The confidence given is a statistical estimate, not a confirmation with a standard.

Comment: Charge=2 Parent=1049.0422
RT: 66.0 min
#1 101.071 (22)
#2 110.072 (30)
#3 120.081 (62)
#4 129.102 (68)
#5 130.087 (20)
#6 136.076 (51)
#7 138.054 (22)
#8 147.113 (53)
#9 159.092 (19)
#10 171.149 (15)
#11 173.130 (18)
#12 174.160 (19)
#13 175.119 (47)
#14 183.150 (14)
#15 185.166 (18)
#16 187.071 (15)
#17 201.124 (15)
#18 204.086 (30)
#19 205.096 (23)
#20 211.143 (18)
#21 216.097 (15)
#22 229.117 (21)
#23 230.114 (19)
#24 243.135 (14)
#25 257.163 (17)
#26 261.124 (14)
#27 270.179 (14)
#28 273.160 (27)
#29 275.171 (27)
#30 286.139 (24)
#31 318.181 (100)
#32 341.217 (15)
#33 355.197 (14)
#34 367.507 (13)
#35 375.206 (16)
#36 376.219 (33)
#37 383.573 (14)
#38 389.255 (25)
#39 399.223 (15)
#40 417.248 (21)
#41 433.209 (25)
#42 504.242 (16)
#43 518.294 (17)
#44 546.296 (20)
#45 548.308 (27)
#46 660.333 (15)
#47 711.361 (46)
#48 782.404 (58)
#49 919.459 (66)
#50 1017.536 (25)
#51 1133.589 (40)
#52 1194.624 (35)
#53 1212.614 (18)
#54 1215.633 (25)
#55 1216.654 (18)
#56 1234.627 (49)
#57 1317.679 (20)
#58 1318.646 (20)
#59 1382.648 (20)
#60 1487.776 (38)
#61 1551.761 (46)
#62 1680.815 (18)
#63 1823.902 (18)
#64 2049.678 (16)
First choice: FGIVEGLM[Oxidation]TTIHAYTATQK (99%)
Molecular formula: C94H149N23O29S
Theoretical neutral mass: 2096.0612 Da
Matched intensity: 64%
Bonds covered: 13 of 18
Peptide ends: one end was not made by the enzyme
Matched peaks:
ion	m/z
immonium Q	101.071
immonium H	110.072
immonium F	120.081
y1-H2O	129.102
y1-NH3	130.087
immonium Y	136.076
y1	147.113
internal-EG	187.071
internal-VE-CO	201.124
b2	205.096
internal-VE	229.117
internal-TQ	230.114
internal-LM[Oxidation]	261.124
internal-GIV	270.179
y2	275.171
internal-VEG	286.139
b3	318.181
y3	376.219
a4	389.255
internal-GIVE	399.223
b4	417.248
a5	518.294
b5	546.296
y5	548.308
y6	711.361
y7	782.404
y8	919.459
y10	1133.589
y11	1234.627
y12-CH4SO	1317.679
y14-CH4SO	1487.776
y14	1551.761
y15	1680.815

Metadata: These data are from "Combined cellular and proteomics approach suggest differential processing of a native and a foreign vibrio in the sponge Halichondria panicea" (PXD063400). The sample under study is from Halichondria panicea. Sponge cells dissociated in Ca/Mg-free seawater with EDTA, lysed in urea/Triton buffer, SP3 clean-up, reduction/alkylation, trypsin/Lys-C digestion, C18 tip desalting; label-free LC-MS/MS on Q Exactive Plus, data-dependent acquisition. Digestion was done with trypsin. Spectra from Q Exactive Plus, fragmentation method HCD.